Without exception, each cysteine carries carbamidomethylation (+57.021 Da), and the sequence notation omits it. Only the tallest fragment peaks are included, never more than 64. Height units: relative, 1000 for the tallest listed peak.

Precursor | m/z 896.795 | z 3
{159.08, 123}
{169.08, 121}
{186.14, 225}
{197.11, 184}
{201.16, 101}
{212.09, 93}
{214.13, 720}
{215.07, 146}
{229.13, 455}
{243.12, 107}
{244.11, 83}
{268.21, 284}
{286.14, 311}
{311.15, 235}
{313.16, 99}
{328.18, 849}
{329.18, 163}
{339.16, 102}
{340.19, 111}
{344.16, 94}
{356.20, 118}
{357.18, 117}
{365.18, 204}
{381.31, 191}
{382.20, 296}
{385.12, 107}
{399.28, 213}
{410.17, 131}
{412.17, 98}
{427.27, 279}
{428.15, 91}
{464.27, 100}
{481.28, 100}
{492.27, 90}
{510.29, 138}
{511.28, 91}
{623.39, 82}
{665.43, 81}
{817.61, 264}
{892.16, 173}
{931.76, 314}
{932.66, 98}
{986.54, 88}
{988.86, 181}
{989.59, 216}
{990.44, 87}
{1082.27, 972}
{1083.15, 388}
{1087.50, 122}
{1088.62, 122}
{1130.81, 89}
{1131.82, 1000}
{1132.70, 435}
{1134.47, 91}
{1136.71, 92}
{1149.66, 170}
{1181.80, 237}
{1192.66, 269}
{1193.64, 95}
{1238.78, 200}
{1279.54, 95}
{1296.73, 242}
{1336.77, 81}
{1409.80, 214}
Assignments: 268.21 [y2], 381.31 [y3], 510.29 [y4], 623.39 [y5], 817.61 [y13^2], 931.76 [y15^2], 1082.27 [y17^2], 1131.82 [y18^2], 214.13 [b2], 328.18 [b3], 427.27 [b4], 197.11 [b2-17], 311.15 [b3-17], 410.17 [b4-17], 186.14 [a2], 399.28 [a4], 159.08 [Imm-W], 428.15 [b4 isotope]
Sequence: VNNVVWDLDR[+10.0083]PLEEDCTLELLK[+8.0142] - 0.99
Monoisotopic mass: 2687.3595 Da | Matched intensity: 47% | Protein's organism: Homo sapiens | Precursor neutral mass: 2687.363 Da | Residues the ladder does not order: V1-N2, W6-D7, L8-D9, R10-T17, L21-K22

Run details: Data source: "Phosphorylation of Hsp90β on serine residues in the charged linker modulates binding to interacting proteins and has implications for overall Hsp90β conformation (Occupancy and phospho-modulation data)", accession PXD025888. Species sampled: Homo sapiens. Mass spectrometer used: Orbitrap Fusion. Fragments were measured at unit resolution, so match them within 0.5 m/z.